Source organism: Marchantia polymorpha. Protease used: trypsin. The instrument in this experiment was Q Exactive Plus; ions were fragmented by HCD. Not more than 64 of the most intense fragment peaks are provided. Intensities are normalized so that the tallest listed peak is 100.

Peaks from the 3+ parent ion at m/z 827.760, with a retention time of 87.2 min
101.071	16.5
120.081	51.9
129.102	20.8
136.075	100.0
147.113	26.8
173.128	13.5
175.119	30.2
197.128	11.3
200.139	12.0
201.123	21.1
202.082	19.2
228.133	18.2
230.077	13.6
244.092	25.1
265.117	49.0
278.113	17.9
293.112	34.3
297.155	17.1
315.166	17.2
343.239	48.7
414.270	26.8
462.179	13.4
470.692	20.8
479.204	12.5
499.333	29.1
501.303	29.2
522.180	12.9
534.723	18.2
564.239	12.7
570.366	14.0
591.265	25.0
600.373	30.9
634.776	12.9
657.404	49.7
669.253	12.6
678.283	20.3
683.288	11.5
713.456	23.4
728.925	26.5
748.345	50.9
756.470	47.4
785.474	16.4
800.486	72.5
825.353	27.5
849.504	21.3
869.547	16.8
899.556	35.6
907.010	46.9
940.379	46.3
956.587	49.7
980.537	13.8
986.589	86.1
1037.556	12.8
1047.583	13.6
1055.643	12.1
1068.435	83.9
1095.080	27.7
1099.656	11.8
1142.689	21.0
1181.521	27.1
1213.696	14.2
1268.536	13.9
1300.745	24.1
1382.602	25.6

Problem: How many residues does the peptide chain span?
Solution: It contains 22 residues.

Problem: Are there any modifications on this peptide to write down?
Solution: Modifications to report: none.

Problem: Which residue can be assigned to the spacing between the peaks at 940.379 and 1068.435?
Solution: Gap: 128.056 | Match: glutamine (Q) | Residue mass: 128.059

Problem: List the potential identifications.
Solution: RYEDNFDQLSNLSVSIVSAPVK
Chance of being right: 99%

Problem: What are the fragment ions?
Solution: 136.075 -> Y immonium, 986.589 -> y10, 1068.435 -> b8, 800.486 -> y8, 120.081 -> F immonium, 748.345 -> b12²⁺, 265.117 -> internal YE-CO, 940.379 -> b7, 899.556 -> y9, 293.112 -> internal YE, 600.373 -> y6, 501.303 -> y5, 825.353 -> b6, 1181.521 -> b9, 147.113 -> y1, 414.270 -> y4, 1382.602 -> b11, 244.092 -> internal DQ, 591.265 -> b9²⁺, 1300.745 -> y13, 713.456 -> y7, 201.123 -> internal LS, 470.692 -> b7²⁺, 129.102 -> y1-H2O, 678.283 -> b5, 202.082 -> internal SN, 534.723 -> b8²⁺, 228.133 -> internal NL, 315.166 -> internal LSN, 297.155 -> internal LSN-H2O, 101.071 -> Q immonium, 230.077 -> internal DN, 173.128 -> internal LS-CO, 462.179 -> b7-NH3²⁺, 634.776 -> b10²⁺, 522.180 -> internal YEDN, 564.239 -> b4, 200.139 -> internal NL-CO, 683.288 -> b11-NH3²⁺, 197.128 -> internal PV

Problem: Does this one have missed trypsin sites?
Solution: 1: after R1.

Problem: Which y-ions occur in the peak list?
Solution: y1, y4, y5, y6, y7, y8, y9, y10 and y13.